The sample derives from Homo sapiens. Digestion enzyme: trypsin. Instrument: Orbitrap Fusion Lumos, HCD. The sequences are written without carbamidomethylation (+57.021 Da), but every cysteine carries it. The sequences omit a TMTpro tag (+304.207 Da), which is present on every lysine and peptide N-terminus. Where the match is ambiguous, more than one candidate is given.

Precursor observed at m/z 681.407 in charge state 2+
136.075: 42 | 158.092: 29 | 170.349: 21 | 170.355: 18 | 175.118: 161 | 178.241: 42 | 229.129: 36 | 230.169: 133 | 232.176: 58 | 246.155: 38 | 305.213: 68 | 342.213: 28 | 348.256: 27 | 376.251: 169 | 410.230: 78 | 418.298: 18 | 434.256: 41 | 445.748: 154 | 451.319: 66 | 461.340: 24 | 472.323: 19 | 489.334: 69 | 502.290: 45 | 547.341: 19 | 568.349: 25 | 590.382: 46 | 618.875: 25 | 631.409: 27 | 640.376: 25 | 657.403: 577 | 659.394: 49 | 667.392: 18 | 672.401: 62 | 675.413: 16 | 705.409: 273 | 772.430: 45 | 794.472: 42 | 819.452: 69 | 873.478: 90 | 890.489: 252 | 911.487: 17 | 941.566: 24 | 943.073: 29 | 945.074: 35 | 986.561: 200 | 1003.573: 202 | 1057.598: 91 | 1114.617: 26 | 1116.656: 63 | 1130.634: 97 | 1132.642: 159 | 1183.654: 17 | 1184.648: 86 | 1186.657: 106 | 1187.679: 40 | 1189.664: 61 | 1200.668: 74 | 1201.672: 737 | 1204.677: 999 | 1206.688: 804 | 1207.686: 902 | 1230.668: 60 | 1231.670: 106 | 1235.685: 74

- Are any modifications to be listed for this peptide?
  No, there is none to report.

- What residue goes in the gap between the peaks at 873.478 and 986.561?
  Taking the difference yields 113.083, in agreement with leucine or isoleucine (L/I), residue mass 113.084.

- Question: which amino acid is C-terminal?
  That is arginine (R).

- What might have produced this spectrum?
  1) ALTDNALIAR	near certain

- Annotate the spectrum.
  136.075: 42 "?" | 158.092: 29 "y1-NH3+" | 170.349: 21 "?" | 170.355: 18 "?" | 175.118: 161 "y1+" | 178.241: 42 "?" | 229.129: 36 "y2-NH3+" | 230.169: 133 "?" | 232.176: 58 "?" | 246.155: 38 "y2+" | 305.213: 68 "cleaved tag" | 342.213: 28 "y3-NH3+" | 348.256: 27 "a1+" | 376.251: 169 "b1+" | 410.230: 78 "?" | 418.298: 18 "?" | 434.256: 41 "?" | 445.748: 154 "?" | 451.319: 66 "?" | 461.340: 24 "a2+" | 472.323: 19 "y4+" | 489.334: 69 "b2+" | 502.290: 45 "?" | 547.341: 19 "?" | 568.349: 25 "?" | 590.382: 46 "b3+" | 618.875: 25 "?" | 631.409: 27 "?" | 640.376: 25 "y6-NH3+" | 657.403: 577 "y6+" | 659.394: 49 "?" | 667.392: 18 "?" | 672.401: 62 "parent-H2O++" | 675.413: 16 "?" | 705.409: 273 "b4+" | 772.430: 45 "y7+" | 794.472: 42 "?" | 819.452: 69 "b5+" | 873.478: 90 "y8+" | 890.489: 252 "b6+" | 911.487: 17 "?" | 941.566: 24 "?" | 943.073: 29 "?" | 945.074: 35 "?" | 986.561: 200 "y9+" | 1003.573: 202 "b7+" | 1057.598: 91 "?" | 1114.617: 26 "?" | 1116.656: 63 "b8+" | 1130.634: 97 "?" | 1132.642: 159 "?" | 1183.654: 17 "?" | 1184.648: 86 "?" | 1186.657: 106 "?" | 1187.679: 40 "?" | 1189.664: 61 "?" | 1200.668: 74 "?" | 1201.672: 737 "?" | 1204.677: 999 "?" | 1206.688: 804 "?" | 1207.686: 902 "?" | 1230.668: 60 "?" | 1231.670: 106 "?" | 1235.685: 74 "?"